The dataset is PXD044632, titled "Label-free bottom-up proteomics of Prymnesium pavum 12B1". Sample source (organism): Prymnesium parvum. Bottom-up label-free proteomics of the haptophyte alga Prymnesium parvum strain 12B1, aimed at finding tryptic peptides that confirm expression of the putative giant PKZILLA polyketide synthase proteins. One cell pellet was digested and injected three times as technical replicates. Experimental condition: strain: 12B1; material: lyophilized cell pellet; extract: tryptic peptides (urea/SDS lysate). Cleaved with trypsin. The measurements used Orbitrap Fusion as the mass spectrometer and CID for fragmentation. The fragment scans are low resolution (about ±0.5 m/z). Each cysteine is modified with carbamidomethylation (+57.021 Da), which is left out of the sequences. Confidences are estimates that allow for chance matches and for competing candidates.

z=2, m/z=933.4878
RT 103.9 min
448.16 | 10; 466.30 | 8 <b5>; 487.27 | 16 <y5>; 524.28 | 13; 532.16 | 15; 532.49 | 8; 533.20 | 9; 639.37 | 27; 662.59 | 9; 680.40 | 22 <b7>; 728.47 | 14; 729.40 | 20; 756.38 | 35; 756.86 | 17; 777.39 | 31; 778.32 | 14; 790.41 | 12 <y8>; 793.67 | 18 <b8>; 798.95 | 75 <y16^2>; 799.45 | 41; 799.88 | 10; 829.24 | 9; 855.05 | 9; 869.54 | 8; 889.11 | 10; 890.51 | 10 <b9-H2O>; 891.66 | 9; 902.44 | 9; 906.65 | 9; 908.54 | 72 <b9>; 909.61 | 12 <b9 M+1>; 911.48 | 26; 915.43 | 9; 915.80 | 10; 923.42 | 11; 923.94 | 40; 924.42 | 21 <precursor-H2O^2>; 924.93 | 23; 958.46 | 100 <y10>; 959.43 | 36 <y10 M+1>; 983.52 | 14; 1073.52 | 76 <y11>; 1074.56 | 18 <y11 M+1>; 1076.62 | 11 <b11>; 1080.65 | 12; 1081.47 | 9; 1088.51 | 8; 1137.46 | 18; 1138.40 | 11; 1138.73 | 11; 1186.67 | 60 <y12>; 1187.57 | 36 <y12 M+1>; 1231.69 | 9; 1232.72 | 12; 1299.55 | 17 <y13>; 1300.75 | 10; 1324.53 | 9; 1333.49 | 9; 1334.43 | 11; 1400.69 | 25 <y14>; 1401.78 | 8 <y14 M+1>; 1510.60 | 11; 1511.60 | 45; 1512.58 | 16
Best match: LGVPVTILDPAGMDSPAGR
Posterior probability: 0.90
Runners-up: n/a
Mods: none; Elemental formula: C81H136N22O26S; Intensity explained: 50%; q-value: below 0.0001; Source protein: phosphoribosylaminoimidazole carboxylase (AB1Y20_005182, A0AB34J549); Position in protein: 34-52; Taxon: Prymnesium parvum